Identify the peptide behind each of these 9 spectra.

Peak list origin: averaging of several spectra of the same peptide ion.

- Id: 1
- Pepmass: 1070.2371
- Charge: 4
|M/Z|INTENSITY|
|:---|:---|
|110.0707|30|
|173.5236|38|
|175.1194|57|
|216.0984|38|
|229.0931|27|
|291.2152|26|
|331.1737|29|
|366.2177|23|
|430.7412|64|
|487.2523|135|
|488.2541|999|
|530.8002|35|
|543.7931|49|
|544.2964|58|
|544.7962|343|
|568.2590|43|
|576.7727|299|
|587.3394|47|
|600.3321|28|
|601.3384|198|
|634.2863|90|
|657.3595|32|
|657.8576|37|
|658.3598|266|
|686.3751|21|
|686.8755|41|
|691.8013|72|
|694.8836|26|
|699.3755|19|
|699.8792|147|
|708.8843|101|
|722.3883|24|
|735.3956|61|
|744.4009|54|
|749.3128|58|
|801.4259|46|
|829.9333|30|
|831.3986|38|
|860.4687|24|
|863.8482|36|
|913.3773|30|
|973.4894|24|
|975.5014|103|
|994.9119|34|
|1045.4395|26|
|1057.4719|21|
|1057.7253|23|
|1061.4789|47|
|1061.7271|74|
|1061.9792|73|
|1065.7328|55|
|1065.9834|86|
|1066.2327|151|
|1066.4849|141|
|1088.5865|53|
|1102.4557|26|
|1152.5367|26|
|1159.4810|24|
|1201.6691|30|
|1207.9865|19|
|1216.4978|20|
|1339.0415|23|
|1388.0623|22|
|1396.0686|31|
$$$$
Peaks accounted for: {"y1 +R": 175.1194, "y9": 1152.5367, "y9++": 576.7727, "y10++ +D": 634.2863, "y11++ +D": 691.8013, "y12++ +D": 749.3128, "y14++ +ND": 863.8482, "y15++ +V": 913.3773, "y16++ +Y": 994.9119, "y17++ +T": 1045.4395, "y18++ +N": 1102.4557, "y19++ +N": 1159.4810, "y20++ +N": 1216.4978, "y23++ +GST": 1339.0415, "y24++ +N": 1396.0686, "b2 +(itraq4)-GE": 331.1737, "b4++ +QK(itraq4)": 366.2177, "b5 +E": 860.4687, "b5++": 430.7412, "b6 +D": 975.5014, "b6++": 488.2541, "b7 +I": 1088.5865, "b7++": 544.7962, "b8 +I": 1201.6691, "b8++": 601.3384, "b9++ +N": 658.3598, "b10++ +T": 708.8843, "b11++ +A": 744.4009, "b12++ +N": 801.4259, "b13++ +G": 829.9333, "y9-NH3++": 568.2590, "y20-NH3++": 1207.9865, "b10-H2O++": 699.8792, "b11-H2O++": 735.3956, "precursor-H2O++++": 1065.7328, "precursor-NH3++++": 1065.9834, "NT internal": 216.0984, "NN internal": 229.0931, "immonium H": 110.0707, "precursor-NH3++++ M+1": 1066.2327, "precursor-NH3++++ M+2": 1066.4849}
Sequence: (itraq4)-GEQK(itraq4)EDIINTANGSTNNNTYVNDDDDHNNNNNNRR, high, 99%
Modifications: an iTRAQ 4-plex tag on the N-terminus and an iTRAQ 4-plex tag on K4
Explained intensity: 81%

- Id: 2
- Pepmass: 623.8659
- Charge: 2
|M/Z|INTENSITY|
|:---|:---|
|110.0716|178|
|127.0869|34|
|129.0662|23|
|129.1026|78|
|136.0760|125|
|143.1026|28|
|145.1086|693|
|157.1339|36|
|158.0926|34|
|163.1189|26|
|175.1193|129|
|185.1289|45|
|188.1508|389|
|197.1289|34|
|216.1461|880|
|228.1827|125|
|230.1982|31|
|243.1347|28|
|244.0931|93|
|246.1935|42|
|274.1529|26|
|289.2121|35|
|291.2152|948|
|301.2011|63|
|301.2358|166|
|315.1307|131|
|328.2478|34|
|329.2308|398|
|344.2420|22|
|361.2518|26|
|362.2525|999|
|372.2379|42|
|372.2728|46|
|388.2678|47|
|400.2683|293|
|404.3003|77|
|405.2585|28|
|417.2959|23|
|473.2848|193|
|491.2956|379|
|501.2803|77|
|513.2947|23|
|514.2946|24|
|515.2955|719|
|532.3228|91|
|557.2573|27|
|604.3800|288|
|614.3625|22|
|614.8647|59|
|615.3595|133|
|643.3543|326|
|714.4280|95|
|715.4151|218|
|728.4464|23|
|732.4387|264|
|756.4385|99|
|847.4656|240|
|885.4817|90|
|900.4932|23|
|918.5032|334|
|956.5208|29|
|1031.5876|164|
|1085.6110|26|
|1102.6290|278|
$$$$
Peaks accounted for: {"y1 +K(itraq4)": 291.2152, "y2 +A": 362.2525, "y3 +E": 491.2956, "y4 +L": 604.3800, "y5 +Q": 732.4387, "y6 +D": 847.4656, "y7 +A": 918.5032, "y8 +I": 1031.5876, "b1 +(itraq4)-A": 216.1461, "b2 +I": 329.2308, "b3 +A": 400.2683, "b4 +D": 515.2955, "b5 +Q": 643.3543, "b6 +L": 756.4385, "b7 +E": 885.4817, "b8 +A": 956.5208, "y2-H2O": 344.2420, "y3-H2O": 473.2848, "y5-H2O": 714.4280, "y5-NH3": 715.4151, "y7-H2O": 900.4932, "a1": 188.1508, "a2": 301.2358, "a3": 372.2728, "a6": 728.4464, "precursor-H2O++": 614.8647, "precursor-NH3++": 615.3595, "IA-CO internal": 157.1339, "IA internal": 185.1289, "LE internal": 243.1347, "DQ internal": 244.0931, "ADQ internal": 315.1307, "whole tag": 145.1086}
Sequence: (itraq4)-AIADQLEAK(itraq4), high, 99%
Modifications: an iTRAQ 4-plex tag on the N-terminus and an iTRAQ 4-plex tag on K9
Explained intensity: 83%

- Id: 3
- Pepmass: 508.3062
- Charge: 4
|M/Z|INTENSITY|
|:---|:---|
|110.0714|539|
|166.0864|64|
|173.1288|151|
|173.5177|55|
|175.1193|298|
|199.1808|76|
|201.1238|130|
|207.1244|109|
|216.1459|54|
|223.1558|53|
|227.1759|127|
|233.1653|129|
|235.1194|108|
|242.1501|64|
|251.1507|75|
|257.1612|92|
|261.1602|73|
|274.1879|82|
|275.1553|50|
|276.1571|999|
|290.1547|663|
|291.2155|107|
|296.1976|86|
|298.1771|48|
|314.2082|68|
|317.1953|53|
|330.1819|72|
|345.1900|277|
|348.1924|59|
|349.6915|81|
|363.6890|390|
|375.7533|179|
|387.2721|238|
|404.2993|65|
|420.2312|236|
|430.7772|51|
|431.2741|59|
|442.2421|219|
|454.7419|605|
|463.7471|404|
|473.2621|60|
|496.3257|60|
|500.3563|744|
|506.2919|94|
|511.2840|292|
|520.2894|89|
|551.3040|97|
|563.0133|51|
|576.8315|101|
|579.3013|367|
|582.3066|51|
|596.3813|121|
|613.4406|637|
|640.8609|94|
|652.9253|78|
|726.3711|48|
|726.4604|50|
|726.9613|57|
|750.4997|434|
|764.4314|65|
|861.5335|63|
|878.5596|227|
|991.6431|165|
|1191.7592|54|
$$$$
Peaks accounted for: {"y1 +R": 175.1193, "y2 +V": 274.1879, "y3 +L": 387.2721, "y4 +L": 500.3563, "y5 +L": 613.4406, "y6 +H": 750.4997, "y6++": 375.7533, "y7 +Q": 878.5596, "y8 +L": 991.6431, "y8++": 496.3257, "y10 +SI": 1191.7592, "y10++": 596.3813, "y11++ +L": 652.9253, "y12++ +F": 726.4604, "b1 +(itraq4)-A": 216.1459, "b2 +E": 345.1900, "b3 +P": 442.2421, "b4 +H": 579.3013, "b4++": 290.1547, "b5 +F": 726.3711, "b5++": 363.6890, "b6++ +L": 420.2312, "b7++ +S": 463.7471, "b8++ +I": 520.2894, "b9++ +L": 576.8315, "b10++ +Q": 640.8609, "b11+++ +H": 473.2621, "y2-NH3": 257.1612, "y7-NH3": 861.5335, "y7-NH3++": 431.2741, "b7-H2O++": 454.7419, "b8-H2O++": 511.2840, "a2": 317.1953, "a4": 551.3040, "LS-CO internal": 173.1288, "IL-CO internal": 199.1808, "LS internal": 201.1238, "PH-CO internal": 207.1244, "HL-CO internal": 223.1558, "IL internal": 227.1759, "FL-CO internal": 233.1653, "PH internal": 235.1194, "LQ internal": 242.1501, "HL internal": 251.1507, "FL internal": 261.1602, "LSI-H2O internal": 296.1976, "LSI internal": 314.2082, "FLS-H2O internal": 330.1819, "FLS internal": 348.1924, "PHFLS internal": 582.3066, "immonium H": 110.0714, "y12++ M+1": 726.9613}
Sequence: (itraq4)-AEPHFLSILQHLLLVR, high, 99%
Modifications: an iTRAQ 4-plex tag on the N-terminus
Explained intensity: 85%

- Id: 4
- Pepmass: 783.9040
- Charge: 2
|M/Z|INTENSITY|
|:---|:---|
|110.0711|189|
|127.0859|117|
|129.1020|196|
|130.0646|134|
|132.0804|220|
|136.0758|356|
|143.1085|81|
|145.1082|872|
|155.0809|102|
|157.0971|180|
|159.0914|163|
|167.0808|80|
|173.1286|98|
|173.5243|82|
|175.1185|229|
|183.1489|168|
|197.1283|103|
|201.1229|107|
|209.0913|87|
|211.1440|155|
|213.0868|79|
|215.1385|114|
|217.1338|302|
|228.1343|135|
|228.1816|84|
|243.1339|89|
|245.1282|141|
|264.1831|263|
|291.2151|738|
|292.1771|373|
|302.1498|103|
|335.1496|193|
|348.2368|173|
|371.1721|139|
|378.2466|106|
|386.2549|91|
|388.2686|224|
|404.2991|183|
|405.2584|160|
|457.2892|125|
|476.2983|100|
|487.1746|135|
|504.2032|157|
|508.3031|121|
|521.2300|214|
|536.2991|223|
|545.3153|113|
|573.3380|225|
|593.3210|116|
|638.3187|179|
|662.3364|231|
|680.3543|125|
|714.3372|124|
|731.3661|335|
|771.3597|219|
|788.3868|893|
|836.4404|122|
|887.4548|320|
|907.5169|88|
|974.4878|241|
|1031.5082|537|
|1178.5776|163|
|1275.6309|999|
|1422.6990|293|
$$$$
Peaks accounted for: {"y1 +R": 175.1185, "y2 +C(cam)": 335.1496, "y3 +W": 521.2300, "y5 +PL": 731.3661, "y6 +G": 788.3868, "y7 +V": 887.4548, "y8 +S": 974.4878, "y9 +G": 1031.5082, "y10 +F": 1178.5776, "y11 +P": 1275.6309, "y11++": 638.3187, "b1 +(itraq4)-F": 292.1771, "b3 +PF": 536.2991, "b4 +G": 593.3210, "b5 +S": 680.3543, "b7 +VG": 836.4404, "y3-NH3": 504.2032, "y5-NH3": 714.3372, "y6-NH3": 771.3597, "b5-H2O": 662.3364, "a1": 264.1831, "a3": 508.3031, "GP-CO internal": 127.0859, "VG-CO internal": 129.1020, "GP internal": 155.0809, "VG internal": 157.0971, "PL-CO internal": 183.1489, "PL internal": 211.1440, "PF-CO internal": 217.1338, "PF internal": 245.1282, "PFG internal": 302.1498, "immonium W": 159.0914, "whole tag": 145.1082}
Sequence: (itraq4)-FPFGSVGPLWC(cam)R, high, 99%
Modifications: an iTRAQ 4-plex tag on the N-terminus and carbamidomethylation on C11
Explained intensity: 64%

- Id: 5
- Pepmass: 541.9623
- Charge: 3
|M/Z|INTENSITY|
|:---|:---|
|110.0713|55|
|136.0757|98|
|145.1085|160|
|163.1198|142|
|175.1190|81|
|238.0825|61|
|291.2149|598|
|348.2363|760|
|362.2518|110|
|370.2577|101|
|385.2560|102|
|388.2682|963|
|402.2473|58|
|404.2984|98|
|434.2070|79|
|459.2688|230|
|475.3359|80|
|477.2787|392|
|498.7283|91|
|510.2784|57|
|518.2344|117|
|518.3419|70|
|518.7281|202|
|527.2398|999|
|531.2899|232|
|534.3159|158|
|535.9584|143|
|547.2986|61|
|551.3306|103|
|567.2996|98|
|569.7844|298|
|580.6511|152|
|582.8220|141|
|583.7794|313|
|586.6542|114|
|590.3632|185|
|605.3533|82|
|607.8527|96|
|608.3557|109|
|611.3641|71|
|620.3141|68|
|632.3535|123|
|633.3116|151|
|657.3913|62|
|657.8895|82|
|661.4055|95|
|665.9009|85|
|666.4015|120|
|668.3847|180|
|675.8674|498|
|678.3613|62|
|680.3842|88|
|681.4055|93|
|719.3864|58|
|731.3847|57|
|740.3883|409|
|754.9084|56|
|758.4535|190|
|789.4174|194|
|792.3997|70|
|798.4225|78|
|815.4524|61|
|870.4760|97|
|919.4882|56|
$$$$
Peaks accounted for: {"y1 +R": 175.1190, "y3 +PL": 385.2560, "y9++": 547.2986, "y10++ +A": 582.8220, "y11++ +V": 632.3535, "y12++ +S": 675.8674, "b4": 531.2899, "b5 +F": 678.3613, "b6 +N": 792.3997, "b10++": 620.3141, "y5-NH3": 611.3641, "y6-NH3": 668.3847, "y7-NH3": 815.4524, "precursor-H2O+++": 535.9584, "whole tag": 145.1085}
Sequence: (itraq4)-ESVAFNFGSRPLR, high, 99%
Modifications: an iTRAQ 4-plex tag on the N-terminus
Explained intensity: 19%

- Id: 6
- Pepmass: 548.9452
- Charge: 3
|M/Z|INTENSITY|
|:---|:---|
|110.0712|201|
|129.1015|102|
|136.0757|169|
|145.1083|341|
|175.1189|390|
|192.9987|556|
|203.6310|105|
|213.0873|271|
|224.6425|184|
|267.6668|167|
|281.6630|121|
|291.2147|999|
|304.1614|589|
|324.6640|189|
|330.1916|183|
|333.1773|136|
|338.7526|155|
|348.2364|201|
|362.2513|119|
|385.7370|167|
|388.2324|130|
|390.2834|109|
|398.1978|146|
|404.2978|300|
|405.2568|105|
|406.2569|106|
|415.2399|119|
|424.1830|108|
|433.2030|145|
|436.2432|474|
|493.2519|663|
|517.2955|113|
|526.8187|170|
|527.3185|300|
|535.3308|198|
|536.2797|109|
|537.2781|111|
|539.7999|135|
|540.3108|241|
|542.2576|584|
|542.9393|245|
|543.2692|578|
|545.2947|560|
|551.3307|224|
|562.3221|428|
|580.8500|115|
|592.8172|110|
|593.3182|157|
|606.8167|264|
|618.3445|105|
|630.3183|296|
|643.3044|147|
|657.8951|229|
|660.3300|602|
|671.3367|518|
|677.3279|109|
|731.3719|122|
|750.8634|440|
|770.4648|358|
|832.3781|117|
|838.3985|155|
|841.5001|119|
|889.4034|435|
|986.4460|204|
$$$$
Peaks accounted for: {"y1 +R": 175.1189, "y2 +E": 304.1614, "y3 +E": 433.2030, "y5 +NL": 660.3300, "y7 +GD": 832.3781, "y8 +G": 889.4034, "y9 +P": 986.4460, "y10++ +P": 542.2576, "y12++ +RN": 677.3279, "b2++ +(itraq4)-FR": 224.6425, "b3 +N": 562.3221, "b3++": 281.6630, "b4++ +P": 330.1916, "b8++": 493.2519, "b10++ +NL": 606.8167, "b11++ +E": 671.3367, "y5-NH3": 643.3044, "b3-NH3": 545.2947, "precursor-H2O+++": 542.9393, "precursor-NH3+++": 543.2692, "PPGGD internal": 424.1830, "whole tag": 145.1083}
Sequence: (itraq4)-FRNPPGGDNLEER, high, 99%
Modifications: an iTRAQ 4-plex tag on the N-terminus
Explained intensity: 46%

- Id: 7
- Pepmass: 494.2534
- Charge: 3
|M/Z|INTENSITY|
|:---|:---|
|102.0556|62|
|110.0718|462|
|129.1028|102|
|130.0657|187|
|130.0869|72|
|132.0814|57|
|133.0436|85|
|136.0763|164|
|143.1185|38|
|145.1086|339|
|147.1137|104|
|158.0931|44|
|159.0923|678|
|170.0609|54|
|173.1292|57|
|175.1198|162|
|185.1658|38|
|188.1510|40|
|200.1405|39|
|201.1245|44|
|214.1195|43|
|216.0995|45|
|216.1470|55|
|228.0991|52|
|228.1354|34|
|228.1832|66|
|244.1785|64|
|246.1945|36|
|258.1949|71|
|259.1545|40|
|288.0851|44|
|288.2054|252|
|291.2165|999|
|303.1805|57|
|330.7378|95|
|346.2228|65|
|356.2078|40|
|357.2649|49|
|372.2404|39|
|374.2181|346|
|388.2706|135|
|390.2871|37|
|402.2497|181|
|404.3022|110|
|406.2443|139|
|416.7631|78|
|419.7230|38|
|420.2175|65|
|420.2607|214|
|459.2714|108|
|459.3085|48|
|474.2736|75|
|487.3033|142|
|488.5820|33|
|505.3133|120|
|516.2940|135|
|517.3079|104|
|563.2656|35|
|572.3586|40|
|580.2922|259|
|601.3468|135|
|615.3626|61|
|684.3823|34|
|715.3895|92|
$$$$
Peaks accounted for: {"y1 +K(itraq4)": 291.2165, "y2 +E": 420.2607, "y3 +C(cam)": 580.2922, "b1 +(itraq4)-A": 216.1470, "b2 +S": 303.1805, "b3 +A": 374.2181, "b4 +L": 487.3033, "b5 +N": 601.3468, "b6 +N": 715.3895, "y2-H2O": 402.2497, "y3-NH3": 563.2656, "b3-H2O": 356.2078, "a1": 188.1510, "a3": 346.2228, "a4": 459.3085, "precursor-NH3+++": 488.5820, "LN-CO internal": 200.1405, "LN internal": 228.1354, "immonium E": 102.0556, "immonium C(cam)": 133.0436, "immonium W": 159.0923, "whole tag": 145.1086}
Sequence: (itraq4)-ASALNNWC(cam)EK(itraq4), high, 99%
Modifications: an iTRAQ 4-plex tag on the N-terminus, carbamidomethylation on C8 and an iTRAQ 4-plex tag on K10
Explained intensity: 51%

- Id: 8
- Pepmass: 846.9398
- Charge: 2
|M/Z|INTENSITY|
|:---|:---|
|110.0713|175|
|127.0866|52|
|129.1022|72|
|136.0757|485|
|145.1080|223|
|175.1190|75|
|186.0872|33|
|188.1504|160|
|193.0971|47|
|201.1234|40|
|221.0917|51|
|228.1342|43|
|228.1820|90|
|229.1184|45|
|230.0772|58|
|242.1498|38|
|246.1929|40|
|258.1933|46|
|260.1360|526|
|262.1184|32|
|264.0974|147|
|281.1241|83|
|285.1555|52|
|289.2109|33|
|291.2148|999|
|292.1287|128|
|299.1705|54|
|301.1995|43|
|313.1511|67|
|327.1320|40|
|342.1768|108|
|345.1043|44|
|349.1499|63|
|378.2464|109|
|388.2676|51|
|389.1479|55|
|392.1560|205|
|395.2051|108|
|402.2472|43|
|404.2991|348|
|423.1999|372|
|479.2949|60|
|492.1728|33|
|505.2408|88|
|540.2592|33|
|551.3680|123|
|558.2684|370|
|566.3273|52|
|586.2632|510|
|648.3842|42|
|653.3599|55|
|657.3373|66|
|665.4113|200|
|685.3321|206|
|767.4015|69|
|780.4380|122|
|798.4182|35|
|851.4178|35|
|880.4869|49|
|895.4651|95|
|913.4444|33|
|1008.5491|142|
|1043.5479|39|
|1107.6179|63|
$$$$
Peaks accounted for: {"y1 +K(itraq4)": 291.2148, "y2 +L": 404.2991, "y3 +F": 551.3680, "y4 +N": 665.4113, "y5 +D": 780.4380, "y6 +D": 895.4651, "y7 +L": 1008.5491, "y8 +V": 1107.6179, "b1 +(itraq4)-D": 260.1360, "b2 +Y": 423.1999, "b3 +Y": 586.2632, "b4 +V": 685.3321, "b5 +L": 798.4182, "b6 +D": 913.4444, "y4-NH3": 648.3842, "a2": 395.2051, "a3": 558.2684, "a4": 657.3373, "LD-CO internal": 201.1234, "LD internal": 229.1184, "DN internal": 230.0772, "NF internal": 262.1184, "YY internal": 327.1320, "DDN internal": 345.1043, "DDNF internal": 492.1728, "immonium Y": 136.0757, "whole tag": 145.1080}
Sequence: (itraq4)-DYYVLDDNFLK(itraq4), high, 99%
Modifications: an iTRAQ 4-plex tag on the N-terminus and an iTRAQ 4-plex tag on K11
Explained intensity: 67%

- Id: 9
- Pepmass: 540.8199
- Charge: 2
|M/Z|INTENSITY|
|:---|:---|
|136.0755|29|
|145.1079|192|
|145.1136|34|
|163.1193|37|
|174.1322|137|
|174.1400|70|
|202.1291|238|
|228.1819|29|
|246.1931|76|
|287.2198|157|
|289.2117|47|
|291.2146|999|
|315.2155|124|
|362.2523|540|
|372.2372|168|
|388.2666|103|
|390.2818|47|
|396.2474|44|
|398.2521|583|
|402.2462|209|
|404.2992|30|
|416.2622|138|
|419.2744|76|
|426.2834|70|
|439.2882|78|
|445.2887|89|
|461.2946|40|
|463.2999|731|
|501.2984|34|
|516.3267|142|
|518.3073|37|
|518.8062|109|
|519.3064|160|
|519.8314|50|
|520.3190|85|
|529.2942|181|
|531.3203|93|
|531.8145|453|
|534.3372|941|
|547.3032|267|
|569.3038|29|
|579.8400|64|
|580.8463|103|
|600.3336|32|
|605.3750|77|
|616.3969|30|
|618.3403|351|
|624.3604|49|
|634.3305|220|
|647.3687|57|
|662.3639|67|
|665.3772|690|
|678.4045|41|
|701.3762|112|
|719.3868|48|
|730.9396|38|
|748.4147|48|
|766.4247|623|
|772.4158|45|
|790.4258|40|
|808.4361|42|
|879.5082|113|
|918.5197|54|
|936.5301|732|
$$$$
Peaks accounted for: {"y1 +K(itraq4)": 291.2146, "y2 +A": 362.2523, "y3 +T": 463.2999, "y4 +A": 534.3372, "y5 +M": 665.3772, "y6 +T": 766.4247, "y7 +I": 879.5082, "b1 +(itraq4)-G": 202.1291, "b2 +I": 315.2155, "b3 +T": 416.2622, "b4 +M": 547.3032, "b5 +A": 618.3403, "b6 +T": 719.3868, "b7 +A": 790.4258, "y3-H2O": 445.2887, "y4-H2O": 516.3267, "y5-H2O": 647.3687, "y6-H2O": 748.4147, "b3-H2O": 398.2521, "b4-H2O": 529.2942, "b5-H2O": 600.3336, "b6-H2O": 701.3762, "b7-H2O": 772.4158, "a2": 287.2198, "a3": 388.2666, "a4": 519.3064, "precursor-H2O++": 531.8145, "whole tag": 145.1079, "a4 M+1": 520.3190}
Sequence: (itraq4)-GITMATAK(itraq4), high, 99%
Modifications: an iTRAQ 4-plex tag on the N-terminus and an iTRAQ 4-plex tag on K8
Explained intensity: 73%

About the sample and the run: This one is from Plasmodium falciparum. The fragments were produced by HCD.